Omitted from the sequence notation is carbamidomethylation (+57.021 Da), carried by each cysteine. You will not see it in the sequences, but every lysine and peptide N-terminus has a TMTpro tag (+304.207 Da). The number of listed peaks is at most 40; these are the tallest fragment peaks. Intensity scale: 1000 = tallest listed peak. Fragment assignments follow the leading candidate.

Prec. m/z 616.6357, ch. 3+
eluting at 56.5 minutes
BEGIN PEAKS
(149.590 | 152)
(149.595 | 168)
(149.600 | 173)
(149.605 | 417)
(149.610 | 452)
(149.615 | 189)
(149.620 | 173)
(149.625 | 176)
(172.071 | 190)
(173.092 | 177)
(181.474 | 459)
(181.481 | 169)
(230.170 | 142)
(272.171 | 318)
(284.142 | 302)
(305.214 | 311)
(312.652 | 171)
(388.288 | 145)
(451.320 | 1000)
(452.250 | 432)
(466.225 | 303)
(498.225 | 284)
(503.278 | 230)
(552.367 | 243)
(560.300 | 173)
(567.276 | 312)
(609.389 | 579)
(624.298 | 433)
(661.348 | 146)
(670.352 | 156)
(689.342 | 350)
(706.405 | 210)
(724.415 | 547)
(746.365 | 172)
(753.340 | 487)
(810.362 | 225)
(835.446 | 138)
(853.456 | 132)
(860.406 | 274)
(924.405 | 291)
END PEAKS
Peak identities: y1 +K at 451.320, y2 +T at 552.367, y3 +G at 609.389, y4 +D at 724.415, y5 +E at 853.456, b1 +M(ox) at 452.250, b2 +D at 567.276, b3 +G at 624.298, b4 +E at 753.340, b5 +G at 810.362, b6 +N at 924.405, y4-18 at 706.405, y5-18 at 835.446, b2-64 at 503.278, b3-64 at 560.300, b4-64 at 689.342, b5-64 at 746.365, b6-64 at 860.406, internal GN at 172.071, intact tag at 305.214
Possible sequences:
1. M(ox)DGEGNAEDGTK - 0.99
Modifications: oxidation on M1
Calculated monoisotopic mass: 1846.8864 Da
Precursor error: -0.6 ppm
Explained intensity: 59%
Cleavages seen: 11 of 11
Neutral mass: 1846.885 Da
Stretches of unproven order: none

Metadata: Species listed for the study: Homo sapiens and Mus musculus. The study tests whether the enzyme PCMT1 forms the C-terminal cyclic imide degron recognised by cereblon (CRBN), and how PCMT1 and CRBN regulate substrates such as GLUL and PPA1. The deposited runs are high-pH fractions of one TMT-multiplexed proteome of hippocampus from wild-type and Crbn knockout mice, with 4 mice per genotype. Sample details: run type: fraction series; material: hippocampus; tmt channels: wild type and Crbn knockout mice (4 each); fraction: 4. Protease: trypsin. Fragmentation by HCD; spectra measured on Orbitrap Eclipse.